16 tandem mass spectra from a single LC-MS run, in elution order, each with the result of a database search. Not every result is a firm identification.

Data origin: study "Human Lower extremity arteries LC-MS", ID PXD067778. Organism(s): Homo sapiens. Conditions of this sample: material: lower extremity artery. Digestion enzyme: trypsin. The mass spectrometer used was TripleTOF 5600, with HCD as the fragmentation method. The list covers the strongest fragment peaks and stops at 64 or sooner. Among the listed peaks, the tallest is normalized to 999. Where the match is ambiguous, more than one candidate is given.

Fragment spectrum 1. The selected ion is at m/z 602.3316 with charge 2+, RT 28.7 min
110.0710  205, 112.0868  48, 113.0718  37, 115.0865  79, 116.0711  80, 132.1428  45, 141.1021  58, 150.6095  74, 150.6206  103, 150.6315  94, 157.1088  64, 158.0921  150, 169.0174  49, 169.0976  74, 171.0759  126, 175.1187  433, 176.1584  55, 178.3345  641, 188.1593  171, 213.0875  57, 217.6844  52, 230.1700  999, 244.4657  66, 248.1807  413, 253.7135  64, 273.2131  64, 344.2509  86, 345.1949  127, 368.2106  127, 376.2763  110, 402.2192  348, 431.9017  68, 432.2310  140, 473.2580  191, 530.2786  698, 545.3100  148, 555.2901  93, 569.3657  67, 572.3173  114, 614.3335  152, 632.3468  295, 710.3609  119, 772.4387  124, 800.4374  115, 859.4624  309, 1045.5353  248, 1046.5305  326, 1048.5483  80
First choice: (tmt)-N(deam)SLSPATQR
Reliability: near certain, 99%
Alternatives: none close
PTMs: a TMT 6/10/11-plex tag on the N-terminus and deamidation on N1
Theoretical neutral mass: 1202.6458 Da
Precursor mass error: +2.4 ppm
Intensity explained: 39%
Fragment annotation: immonium R-NH3 at 112.0868, y1-H2O at 157.1088, y1-NH3 at 158.0921, y1 at 175.1187, whole tag at 230.1700, b1 at 345.1949, b2 at 432.2310, b3 at 545.3100, y5-NH3 at 555.2901, y5 at 572.3173, b4-H2O at 614.3335, b4 at 632.3468, y7 at 772.4387, b6 at 800.4374, y8 at 859.4624

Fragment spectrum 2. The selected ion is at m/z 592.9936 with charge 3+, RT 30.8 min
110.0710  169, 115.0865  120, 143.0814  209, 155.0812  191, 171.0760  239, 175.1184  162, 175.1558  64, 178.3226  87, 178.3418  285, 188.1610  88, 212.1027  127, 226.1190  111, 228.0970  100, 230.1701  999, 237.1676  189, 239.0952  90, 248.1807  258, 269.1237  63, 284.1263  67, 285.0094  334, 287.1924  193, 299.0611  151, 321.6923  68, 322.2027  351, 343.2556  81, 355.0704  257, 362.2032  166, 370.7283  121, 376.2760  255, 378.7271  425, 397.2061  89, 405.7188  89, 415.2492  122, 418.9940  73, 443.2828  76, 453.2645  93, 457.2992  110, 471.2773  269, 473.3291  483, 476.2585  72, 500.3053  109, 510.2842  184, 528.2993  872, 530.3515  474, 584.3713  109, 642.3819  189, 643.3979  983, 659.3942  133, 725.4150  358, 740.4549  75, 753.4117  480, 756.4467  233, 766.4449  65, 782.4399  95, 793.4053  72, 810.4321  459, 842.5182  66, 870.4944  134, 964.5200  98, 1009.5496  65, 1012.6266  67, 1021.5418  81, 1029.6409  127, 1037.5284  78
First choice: (tmt)-GPSGPQGPGGP(ox)P(ox)GPK(tmt)
Reliability: toss-up, 55%
Alternatives: (tmt)-GPSGPQGP(ox)GGPP(ox)GPK(tmt) - long shot, 20%
These differ only in where the modification sits.
Fragment annotation (top candidate): internal-GP(ox)-CO at 143.0814, internal-GP at 155.0812, internal-GP(ox) at 171.0760, internal-GPG at 212.1027, internal-PQ at 226.1190, internal-GGP(ox) at 228.0970, whole tag at 230.1701, y2 2+ at 237.1676, internal-GPGG at 269.1237, internal-GP(ox)P(ox) at 284.1263, b1 at 287.1924, y4 2+ at 322.2027, y1 at 376.2760, y5 2+ at 378.7271, a3 at 443.2828, b3-H2O at 453.2645, b3 at 471.2773, y2 at 473.3291, a4 at 500.3053, b4-H2O at 510.2842, b4 at 528.2993, y3 at 530.3515, y4 at 643.3979, a6 at 725.4150, b6 at 753.4117, y5 at 756.4467, a7 at 782.4399, b7-NH3 at 793.4053, b7 at 810.4321, y7 at 870.4944

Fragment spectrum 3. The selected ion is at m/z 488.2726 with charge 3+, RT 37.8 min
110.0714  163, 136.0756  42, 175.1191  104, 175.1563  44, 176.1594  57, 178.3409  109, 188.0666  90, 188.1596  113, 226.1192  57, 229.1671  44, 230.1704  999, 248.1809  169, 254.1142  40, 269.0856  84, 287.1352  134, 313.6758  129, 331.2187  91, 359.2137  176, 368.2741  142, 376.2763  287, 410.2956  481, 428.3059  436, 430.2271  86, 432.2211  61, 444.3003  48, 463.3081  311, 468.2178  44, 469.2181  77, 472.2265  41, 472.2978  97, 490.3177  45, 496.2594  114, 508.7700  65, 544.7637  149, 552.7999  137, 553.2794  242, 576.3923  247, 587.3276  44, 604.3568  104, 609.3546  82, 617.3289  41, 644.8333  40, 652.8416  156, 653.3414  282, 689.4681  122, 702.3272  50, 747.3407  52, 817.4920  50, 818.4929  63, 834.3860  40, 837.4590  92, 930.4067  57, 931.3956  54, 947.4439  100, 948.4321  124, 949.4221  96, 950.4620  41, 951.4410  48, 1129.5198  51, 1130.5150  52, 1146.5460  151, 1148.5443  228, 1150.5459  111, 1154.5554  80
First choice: (tmt)-ELHLDNNK(tmt) plus a sodium ion in place of a proton (+21.982 Da), site not determined
Reliability: very likely, 90%
Alternatives: none close
Fragment annotation: immonium H at 110.0714, whole tag at 230.1704, a1 at 331.2187, b1 at 359.2137, y1 at 376.2763, b5 2+ at 430.2271, a2 at 444.3003, b2 at 472.2978, y2 at 490.3177, y6 2+ at 496.2594, y7 2+ at 552.7999, y3-NH3 at 587.3276, y3 at 604.3568, b3 at 609.3546

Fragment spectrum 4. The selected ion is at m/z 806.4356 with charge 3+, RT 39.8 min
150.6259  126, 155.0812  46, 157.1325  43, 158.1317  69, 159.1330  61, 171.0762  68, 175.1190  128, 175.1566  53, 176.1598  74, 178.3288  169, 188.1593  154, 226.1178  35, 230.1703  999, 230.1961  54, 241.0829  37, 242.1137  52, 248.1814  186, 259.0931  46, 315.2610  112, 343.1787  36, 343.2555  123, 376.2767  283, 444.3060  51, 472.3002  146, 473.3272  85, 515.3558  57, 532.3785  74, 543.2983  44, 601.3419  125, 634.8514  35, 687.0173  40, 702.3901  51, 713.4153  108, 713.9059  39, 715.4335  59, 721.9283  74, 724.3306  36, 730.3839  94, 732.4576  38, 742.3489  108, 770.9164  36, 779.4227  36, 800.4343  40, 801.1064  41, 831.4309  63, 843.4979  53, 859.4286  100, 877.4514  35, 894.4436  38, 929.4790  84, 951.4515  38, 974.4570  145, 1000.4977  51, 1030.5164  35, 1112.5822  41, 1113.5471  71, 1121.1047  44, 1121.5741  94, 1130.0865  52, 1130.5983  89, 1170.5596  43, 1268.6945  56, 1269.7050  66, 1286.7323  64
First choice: (tmt)-LEEEEDRGQQLQAERK(tmt) at M+1
Reliability: near certain, 99%
Alternatives: none close
PTMs: a TMT 6/10/11-plex tag on the N-terminus and a TMT 6/10/11-plex tag on K16
Theoretical neutral mass: 2415.2760 Da
Intensity explained: 53%
Fragment annotation: whole tag at 230.1703, a1 at 315.2610, b1 at 343.2555, y1 at 376.2767, a2 at 444.3060, b2 at 472.3002, y2-NH3 at 515.3558, y2 at 532.3785, b3 at 601.3419, a4 at 702.3901, y10-NH3 2+ at 713.4153, y4-NH3 at 715.4335, y10 2+ at 721.9283, b4 at 730.3839, y4 at 732.4576, p-NH3 3+ at 800.4343, a5 at 831.4309, y5-NH3 at 843.4979, b5 at 859.4286, b6 at 974.4570, b8-NH3 at 1170.5596, y9-NH3 at 1269.7050, y9 at 1286.7323

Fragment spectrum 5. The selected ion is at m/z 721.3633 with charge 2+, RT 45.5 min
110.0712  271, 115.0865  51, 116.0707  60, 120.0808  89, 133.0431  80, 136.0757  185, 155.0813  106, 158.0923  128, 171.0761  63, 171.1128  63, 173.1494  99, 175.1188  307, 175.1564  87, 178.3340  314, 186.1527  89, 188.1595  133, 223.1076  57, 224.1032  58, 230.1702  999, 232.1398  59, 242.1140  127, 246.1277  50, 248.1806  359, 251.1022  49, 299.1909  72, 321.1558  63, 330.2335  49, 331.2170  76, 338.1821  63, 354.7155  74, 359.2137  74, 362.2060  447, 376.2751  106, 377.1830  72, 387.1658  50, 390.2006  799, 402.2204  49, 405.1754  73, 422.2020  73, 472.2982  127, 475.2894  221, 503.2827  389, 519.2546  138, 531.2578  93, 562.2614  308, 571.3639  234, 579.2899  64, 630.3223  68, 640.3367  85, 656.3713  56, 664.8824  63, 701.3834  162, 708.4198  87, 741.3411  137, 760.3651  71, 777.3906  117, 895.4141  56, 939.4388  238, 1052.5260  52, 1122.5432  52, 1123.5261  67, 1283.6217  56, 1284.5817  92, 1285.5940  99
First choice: (tmt)-GDEVFTTTEGR at M+1
Reliability: likely, 80%
Alternatives: none close
Fragment annotation: immonium F at 120.0808, y1-NH3 at 158.0923, y1 at 175.1188, whole tag at 230.1702, y2 at 232.1398, b2 at 402.2204, b3 at 531.2578, b4 at 630.3223, b5 at 777.3906

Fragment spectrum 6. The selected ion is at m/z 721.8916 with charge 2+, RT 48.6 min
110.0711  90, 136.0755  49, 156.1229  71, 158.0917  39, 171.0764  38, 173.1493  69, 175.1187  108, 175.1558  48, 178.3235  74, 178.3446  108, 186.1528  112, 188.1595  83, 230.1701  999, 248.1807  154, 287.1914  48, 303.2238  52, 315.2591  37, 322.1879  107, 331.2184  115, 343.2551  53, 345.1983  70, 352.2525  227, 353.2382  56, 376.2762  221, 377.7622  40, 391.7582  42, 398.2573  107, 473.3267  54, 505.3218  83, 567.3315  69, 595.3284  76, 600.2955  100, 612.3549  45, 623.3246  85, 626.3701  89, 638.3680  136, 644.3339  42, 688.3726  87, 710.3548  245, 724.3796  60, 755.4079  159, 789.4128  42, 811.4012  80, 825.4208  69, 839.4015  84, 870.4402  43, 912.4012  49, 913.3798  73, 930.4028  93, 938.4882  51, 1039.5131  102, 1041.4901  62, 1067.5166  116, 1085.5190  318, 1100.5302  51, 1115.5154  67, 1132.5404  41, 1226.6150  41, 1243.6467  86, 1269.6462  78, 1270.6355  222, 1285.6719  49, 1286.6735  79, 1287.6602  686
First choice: (tmt)-LTEDEVEK(tmt) with a sodium ion in place of a proton (+21.982 Da) (unlocalised)
Reliability: toss-up, 40%
Alternatives: none close
Fragment annotation: whole tag at 230.1701, a1 at 315.2591, b1 at 343.2551, y1 at 376.2762, y2 at 505.3218, b4 at 710.3548, a5 at 811.4012, b5 at 839.4015, y5 at 870.4402, a7 at 1039.5131, b7 at 1067.5166, y7 at 1100.5302

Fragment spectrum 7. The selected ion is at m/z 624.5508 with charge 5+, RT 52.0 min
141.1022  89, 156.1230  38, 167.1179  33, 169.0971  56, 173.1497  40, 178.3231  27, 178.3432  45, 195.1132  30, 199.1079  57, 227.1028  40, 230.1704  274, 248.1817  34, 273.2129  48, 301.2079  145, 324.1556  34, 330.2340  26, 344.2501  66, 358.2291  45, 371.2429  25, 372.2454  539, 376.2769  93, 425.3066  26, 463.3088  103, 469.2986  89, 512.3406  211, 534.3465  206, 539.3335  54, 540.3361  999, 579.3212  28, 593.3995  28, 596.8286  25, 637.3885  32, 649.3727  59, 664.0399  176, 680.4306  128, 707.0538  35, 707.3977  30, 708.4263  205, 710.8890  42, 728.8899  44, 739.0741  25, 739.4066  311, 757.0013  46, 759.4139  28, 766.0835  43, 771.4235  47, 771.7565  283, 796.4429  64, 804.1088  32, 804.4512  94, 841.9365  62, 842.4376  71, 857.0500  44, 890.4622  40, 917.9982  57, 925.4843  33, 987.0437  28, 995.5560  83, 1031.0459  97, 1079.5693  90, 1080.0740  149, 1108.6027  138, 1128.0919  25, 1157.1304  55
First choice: (tmt)-AAPAPAPPPEPERPK(tmt)EVEFDASK(tmt) at M+1
Reliability: near certain, 99%
Alternatives: none close
PTMs: a TMT 6/10/11-plex tag on the N-terminus, a TMT 6/10/11-plex tag on K15 and a TMT 6/10/11-plex tag on K23
Theoretical neutral mass: 3116.7115 Da
Intensity explained: 76%
Fragment annotation: internal-AP-CO at 141.1022, internal-PP-CO at 167.1179, internal-AP at 169.0971, internal-PP at 195.1132, internal-PE-CO at 199.1079, internal-PE at 227.1028, whole tag at 230.1704, a1 at 273.2129, b1 at 301.2079, internal-PPE at 324.1556, a2 at 344.2501, b2 at 372.2454, y1 at 376.2769, y2 at 463.3088, b3 at 469.2986, a4 at 512.3406, y3 at 534.3465, b4 at 540.3361, b5 at 637.3885, y4 at 649.3727, y13 3+ at 664.0399, a6 at 680.4306, y14 3+ at 707.0538, b6 at 708.4263, y15 3+ at 739.4066, y16 3+ at 771.7565, y5 at 796.4429, y17 3+ at 804.1088, y6 at 925.4843, y13-NH3 2+ at 987.0437, y13 2+ at 995.5560, y15 2+ at 1108.6027, y16 2+ at 1157.1304

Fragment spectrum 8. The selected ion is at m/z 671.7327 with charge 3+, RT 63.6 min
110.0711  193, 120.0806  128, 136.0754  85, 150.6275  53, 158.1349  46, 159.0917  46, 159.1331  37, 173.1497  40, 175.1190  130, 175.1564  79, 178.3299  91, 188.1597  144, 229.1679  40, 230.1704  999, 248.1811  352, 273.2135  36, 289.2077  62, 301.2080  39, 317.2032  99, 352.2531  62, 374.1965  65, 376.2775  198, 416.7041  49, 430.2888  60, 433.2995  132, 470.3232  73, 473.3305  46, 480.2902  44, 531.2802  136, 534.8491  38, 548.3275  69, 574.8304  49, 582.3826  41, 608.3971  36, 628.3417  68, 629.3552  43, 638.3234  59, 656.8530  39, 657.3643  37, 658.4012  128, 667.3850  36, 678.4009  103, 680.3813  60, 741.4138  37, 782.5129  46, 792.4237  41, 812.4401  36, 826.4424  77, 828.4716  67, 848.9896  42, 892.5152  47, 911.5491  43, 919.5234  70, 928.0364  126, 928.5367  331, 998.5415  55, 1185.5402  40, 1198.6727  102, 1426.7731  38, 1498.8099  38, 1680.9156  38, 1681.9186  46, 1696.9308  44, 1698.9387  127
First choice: (tmt)-SLLDASEEAIK(tmt)K(tmt) + a sodium ion in place of a proton (+21.982 Da) (site open)
Reliability: toss-up, 40%
Alternatives: none close
Fragment annotation: whole tag at 230.1704, a1 at 289.2077, b1 at 317.2032, y1 at 376.2775, b2 at 430.2888, y5 2+ at 534.8491, b4 at 658.4012, y8 2+ at 678.4009

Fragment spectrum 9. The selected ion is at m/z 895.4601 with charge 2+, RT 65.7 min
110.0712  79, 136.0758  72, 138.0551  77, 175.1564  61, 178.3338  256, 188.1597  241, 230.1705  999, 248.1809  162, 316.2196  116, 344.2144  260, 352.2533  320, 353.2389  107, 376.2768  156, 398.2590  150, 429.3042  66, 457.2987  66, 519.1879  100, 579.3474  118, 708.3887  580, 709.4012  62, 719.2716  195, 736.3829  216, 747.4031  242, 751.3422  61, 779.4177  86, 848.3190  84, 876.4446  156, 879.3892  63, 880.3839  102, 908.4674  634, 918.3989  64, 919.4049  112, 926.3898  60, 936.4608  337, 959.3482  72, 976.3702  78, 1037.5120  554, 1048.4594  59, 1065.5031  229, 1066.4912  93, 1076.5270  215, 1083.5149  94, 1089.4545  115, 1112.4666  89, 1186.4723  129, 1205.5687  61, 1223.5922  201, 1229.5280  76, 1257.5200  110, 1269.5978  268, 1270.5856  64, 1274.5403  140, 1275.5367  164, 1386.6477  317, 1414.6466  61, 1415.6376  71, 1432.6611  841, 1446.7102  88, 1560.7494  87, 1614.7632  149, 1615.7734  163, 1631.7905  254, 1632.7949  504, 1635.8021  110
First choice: (tmt)-NLQEAEEWYK(tmt) + a sodium ion in place of a proton (+21.982 Da) (site open)
Reliability: very likely, 90%
Alternatives: none close
Fragment annotation: immonium Y at 136.0758, whole tag at 230.1705, a1 at 316.2196, b1 at 344.2144, y1 at 376.2768, a2 at 429.3042, b2 at 457.2987, y3-NH3 at 708.3887, y4 at 876.4446, a7 at 1037.5120, b7 at 1065.5031, y6 at 1076.5270, y7 at 1205.5687, a9 at 1386.6477, b9 at 1414.6466, y9 at 1446.7102

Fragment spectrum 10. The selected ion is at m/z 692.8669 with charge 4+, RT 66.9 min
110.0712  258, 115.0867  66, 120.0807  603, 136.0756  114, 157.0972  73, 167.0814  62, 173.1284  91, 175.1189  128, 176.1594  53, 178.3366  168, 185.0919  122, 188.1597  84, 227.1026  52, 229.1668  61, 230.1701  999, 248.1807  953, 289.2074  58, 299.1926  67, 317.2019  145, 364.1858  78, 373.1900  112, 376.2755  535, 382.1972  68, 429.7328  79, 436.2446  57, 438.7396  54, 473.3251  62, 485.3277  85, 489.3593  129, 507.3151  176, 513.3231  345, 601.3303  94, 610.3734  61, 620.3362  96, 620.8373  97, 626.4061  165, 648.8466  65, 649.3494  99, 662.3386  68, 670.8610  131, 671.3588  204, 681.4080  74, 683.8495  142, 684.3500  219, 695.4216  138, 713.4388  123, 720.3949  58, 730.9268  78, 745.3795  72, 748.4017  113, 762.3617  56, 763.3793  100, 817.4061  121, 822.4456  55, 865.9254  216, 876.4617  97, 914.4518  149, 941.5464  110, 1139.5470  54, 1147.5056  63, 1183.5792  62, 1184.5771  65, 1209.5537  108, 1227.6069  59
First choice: (tmt)-SPVISIDPPSSTVQQGQDASFK(tmt) and a sodium ion in place of a proton (+21.982 Da), position not fixed by the fragments
Reliability: toss-up, 40%
Alternatives: none close
Fragment annotation: immonium F at 120.0807, whole tag at 230.1701, a1 at 289.2074, b1 at 317.2019, y1 at 376.2755, a3 at 485.3277, b3 at 513.3231, y3 at 610.3734, b4 at 626.4061, y4 at 681.4080, b5-H2O at 695.4216, b5 at 713.4388, y13 2+ at 817.4061, y14 2+ at 865.9254, y15 2+ at 914.4518, b7 at 941.5464

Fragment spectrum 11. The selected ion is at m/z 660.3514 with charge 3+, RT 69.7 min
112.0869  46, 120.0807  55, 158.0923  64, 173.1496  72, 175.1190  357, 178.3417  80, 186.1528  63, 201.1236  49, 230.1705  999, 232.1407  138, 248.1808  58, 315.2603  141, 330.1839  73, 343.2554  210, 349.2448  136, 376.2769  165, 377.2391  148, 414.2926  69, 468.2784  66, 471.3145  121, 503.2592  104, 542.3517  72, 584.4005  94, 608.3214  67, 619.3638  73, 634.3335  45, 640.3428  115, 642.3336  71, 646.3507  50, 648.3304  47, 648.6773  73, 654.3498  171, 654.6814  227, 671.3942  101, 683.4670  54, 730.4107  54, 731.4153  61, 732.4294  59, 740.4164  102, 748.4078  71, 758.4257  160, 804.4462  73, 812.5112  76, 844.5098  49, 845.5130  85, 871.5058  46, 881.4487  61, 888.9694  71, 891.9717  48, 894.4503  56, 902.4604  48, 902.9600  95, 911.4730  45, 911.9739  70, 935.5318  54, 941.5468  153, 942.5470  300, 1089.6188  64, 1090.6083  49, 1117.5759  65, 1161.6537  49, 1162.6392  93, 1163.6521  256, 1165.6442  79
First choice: (tmt)-IQLVEEELDRAQER with a sodium ion in place of a proton (+21.982 Da) (unlocalised)
Reliability: very likely, 90%
Alternatives: none close
Fragment annotation: immonium R-NH3 at 112.0869, y1-NH3 at 158.0923, y1 at 175.1190, whole tag at 230.1705, a1 at 315.2603, y5 2+ at 330.1839, b1 at 343.2554, b2 at 471.3145, y4 at 503.2592, b3 at 584.4005, y5-NH3 at 642.3336, p-H2O 3+ at 654.3498, p-NH3 3+ at 654.6814, b4 at 683.4670, b5 at 812.5112, b13-NH3 2+ at 894.4503

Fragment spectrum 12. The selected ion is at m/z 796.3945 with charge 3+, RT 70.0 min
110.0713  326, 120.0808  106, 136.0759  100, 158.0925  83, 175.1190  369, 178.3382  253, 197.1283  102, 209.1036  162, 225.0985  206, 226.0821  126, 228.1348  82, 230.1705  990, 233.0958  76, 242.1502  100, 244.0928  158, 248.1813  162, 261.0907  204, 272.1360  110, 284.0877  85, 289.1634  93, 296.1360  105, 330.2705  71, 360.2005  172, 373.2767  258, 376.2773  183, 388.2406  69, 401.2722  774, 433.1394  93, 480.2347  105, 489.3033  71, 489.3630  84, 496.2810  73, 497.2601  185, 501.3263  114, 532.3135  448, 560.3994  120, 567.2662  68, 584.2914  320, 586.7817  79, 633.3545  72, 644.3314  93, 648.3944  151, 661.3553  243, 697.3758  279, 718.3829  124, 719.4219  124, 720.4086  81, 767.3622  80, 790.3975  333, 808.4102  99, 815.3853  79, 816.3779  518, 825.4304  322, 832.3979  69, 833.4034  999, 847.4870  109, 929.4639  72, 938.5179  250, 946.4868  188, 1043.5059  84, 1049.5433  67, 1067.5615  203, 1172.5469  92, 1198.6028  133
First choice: (tmt)-KMEGDLNEM(ox)EIQLNHANR
Reliability: likely, 70%
Alternatives: K(tmt)MEGDLNEM(ox)EIQLNHANR - long shot, 10%
These differ only in where the modification sits.
Fragment annotation (top candidate): immonium H at 110.0713, y1-NH3 at 158.0925, y1 at 175.1190, whole tag at 230.1705, y2-NH3 at 272.1360, y2 at 289.1634, a1 at 330.2705, y3 at 360.2005, y4-NH3 at 480.2347, b2 at 489.3033, y4 at 497.2601, b5 at 790.3975, b12 2+ at 832.3979

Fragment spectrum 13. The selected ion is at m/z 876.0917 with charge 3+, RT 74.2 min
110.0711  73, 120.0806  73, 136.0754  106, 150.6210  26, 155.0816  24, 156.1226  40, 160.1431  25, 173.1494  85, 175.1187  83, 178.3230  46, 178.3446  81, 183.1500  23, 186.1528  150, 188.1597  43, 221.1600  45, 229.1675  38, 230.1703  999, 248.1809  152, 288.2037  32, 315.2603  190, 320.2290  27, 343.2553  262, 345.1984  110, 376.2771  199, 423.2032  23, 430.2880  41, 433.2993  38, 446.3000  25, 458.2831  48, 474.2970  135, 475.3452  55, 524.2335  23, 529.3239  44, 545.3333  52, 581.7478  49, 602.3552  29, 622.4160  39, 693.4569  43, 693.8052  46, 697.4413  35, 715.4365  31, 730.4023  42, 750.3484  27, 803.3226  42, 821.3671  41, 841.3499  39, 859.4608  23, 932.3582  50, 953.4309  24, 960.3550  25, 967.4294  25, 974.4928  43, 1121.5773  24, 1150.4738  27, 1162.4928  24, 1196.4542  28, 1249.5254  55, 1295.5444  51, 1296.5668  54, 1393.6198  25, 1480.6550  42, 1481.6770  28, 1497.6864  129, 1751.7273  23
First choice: (tmt)-LMAGQEDSNGC(cam)INYEAFVK(tmt) + a sodium ion in place of a proton (+21.982 Da) (site open)
Reliability: very likely, 90%
Alternatives: none close
Fragment annotation: immonium F at 120.0806, immonium Y at 136.0754, whole tag at 230.1703, a1 at 315.2603, b1 at 343.2553, y1 at 376.2771, a2 at 446.3000, b2 at 474.2970, y2 at 475.3452, b3 at 545.3333, b4 at 602.3552, y3 at 622.4160, y4 at 693.4569, b6 at 859.4608, b7 at 974.4928, y7 at 1121.5773

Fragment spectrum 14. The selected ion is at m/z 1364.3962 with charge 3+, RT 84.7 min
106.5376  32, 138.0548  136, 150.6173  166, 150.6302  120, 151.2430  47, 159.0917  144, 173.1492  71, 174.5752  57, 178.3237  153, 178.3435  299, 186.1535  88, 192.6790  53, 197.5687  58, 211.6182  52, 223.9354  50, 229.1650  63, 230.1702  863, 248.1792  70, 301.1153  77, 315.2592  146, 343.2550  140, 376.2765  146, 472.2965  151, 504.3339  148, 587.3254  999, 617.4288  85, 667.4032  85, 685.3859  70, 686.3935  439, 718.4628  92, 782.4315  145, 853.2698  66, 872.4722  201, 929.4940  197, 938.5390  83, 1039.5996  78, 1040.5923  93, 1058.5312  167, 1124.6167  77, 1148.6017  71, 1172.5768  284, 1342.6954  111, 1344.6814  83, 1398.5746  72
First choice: (tmt)-IEDVWGENVALTWTPPK(tmt)DDGN(deam)AAITGYTIQK(tmt)
Reliability: toss-up, 60%
Alternatives: (tmt)-IEDVWGENVALTWTPPK(tmt)DDGNAAITGYTIQK(tmt) at M+1 - long shot, 30%
A deamidated peptide is hard to tell from a heavier isotope of the unmodified one.
Fragment annotation (top candidate): immonium W at 159.0917, whole tag at 230.1702, internal-GEN at 301.1153, a1 at 315.2592, b1 at 343.2550, y1 at 376.2765, b2 at 472.2965, y2 at 504.3339, b3 at 587.3254, internal-PPK(tmt)D at 667.4032, b4 at 686.3935, y4 at 718.4628, b5 at 872.4722, b6 at 929.4940, y7 at 1039.5996, b7 at 1058.5312, y17 2+ at 1124.6167, b8 at 1172.5768, b10 at 1342.6954

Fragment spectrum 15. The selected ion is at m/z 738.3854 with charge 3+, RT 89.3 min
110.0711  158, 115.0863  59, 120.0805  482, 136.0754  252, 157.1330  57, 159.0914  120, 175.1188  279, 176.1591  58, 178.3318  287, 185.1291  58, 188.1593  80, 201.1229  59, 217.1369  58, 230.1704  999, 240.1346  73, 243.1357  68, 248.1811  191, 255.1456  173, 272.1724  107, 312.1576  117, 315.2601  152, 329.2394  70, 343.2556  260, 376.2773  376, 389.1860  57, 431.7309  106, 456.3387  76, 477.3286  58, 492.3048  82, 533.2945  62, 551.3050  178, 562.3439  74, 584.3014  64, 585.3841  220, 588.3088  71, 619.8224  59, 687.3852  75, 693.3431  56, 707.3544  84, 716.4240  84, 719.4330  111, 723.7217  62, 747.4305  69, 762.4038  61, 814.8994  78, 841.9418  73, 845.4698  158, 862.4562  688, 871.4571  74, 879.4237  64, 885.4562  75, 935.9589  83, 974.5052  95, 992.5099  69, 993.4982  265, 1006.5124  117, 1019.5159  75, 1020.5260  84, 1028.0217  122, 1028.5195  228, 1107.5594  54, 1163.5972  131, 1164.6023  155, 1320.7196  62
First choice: (tmt)-LLEMEEQAAFLVGSATPR and a sodium ion in place of a proton (+21.982 Da), position not fixed by the fragments
Reliability: very likely, 90%
Alternatives: none close
Fragment annotation: immonium F at 120.0805, y1 at 175.1188, whole tag at 230.1704, y2-NH3 at 255.1456, y2 at 272.1724, a1 at 315.2601, b1 at 343.2556, b2 at 456.3387, b3 at 585.3841, y6 at 588.3088, y7 at 687.3852, b4 at 716.4240, y15 2+ at 814.8994, b5 at 845.4698, y16 2+ at 879.4237, y17 2+ at 935.9589

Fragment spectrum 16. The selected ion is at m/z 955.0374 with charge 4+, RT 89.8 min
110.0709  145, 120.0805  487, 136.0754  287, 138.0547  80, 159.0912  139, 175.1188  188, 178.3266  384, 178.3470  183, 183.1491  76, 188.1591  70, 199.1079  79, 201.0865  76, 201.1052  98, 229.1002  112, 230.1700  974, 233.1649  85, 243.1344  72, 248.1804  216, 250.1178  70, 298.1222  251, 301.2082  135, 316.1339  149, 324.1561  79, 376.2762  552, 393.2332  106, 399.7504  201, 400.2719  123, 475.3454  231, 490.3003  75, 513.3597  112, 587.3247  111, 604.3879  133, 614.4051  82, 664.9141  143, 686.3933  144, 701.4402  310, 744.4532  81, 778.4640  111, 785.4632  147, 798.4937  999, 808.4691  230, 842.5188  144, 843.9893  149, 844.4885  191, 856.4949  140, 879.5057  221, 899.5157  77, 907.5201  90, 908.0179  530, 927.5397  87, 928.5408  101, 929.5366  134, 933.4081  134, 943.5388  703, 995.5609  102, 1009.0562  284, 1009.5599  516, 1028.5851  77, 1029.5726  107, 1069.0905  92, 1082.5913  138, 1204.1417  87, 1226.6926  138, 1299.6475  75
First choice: (tmt)-AVLTIDEK(tmt)GTEAAGAMFLEAIPMSIPPEVK(tmt) at M+1
Reliability: near certain, 99%
Alternatives: none close
PTMs: a TMT 6/10/11-plex tag on the N-terminus, a TMT 6/10/11-plex tag on K8 and a TMT 6/10/11-plex tag on K30
Theoretical neutral mass: 3815.1073 Da
Intensity explained: 68%
Fragment annotation: immonium F at 120.0805, internal-EA at 201.0865, internal-PM-CO at 201.1052, internal-PM at 229.1002, whole tag at 230.1700, internal-LE at 243.1344, internal-PMS-H2O at 298.1222, b1 at 301.2082, internal-PMS at 316.1339, internal-PPE at 324.1561, y1 at 376.2762, y5 2+ at 399.7504, b2 at 400.2719, y2 at 475.3454, b3 at 513.3597, y3 at 604.3879, b4 at 614.4051, b8 2+ at 664.9141, y4 at 701.4402, y5 at 798.4937, b11 2+ at 808.4691, b6 at 842.5188, b12 2+ at 843.9893, b12 2+ M+1 at 844.4885, b13 2+ at 879.5057, b14 2+ at 908.0179, b15 2+ at 943.5388, b16 2+ at 1009.0562, b16 2+ M+1 at 1009.5599, b17 2+ at 1082.5913, y9 at 1226.6926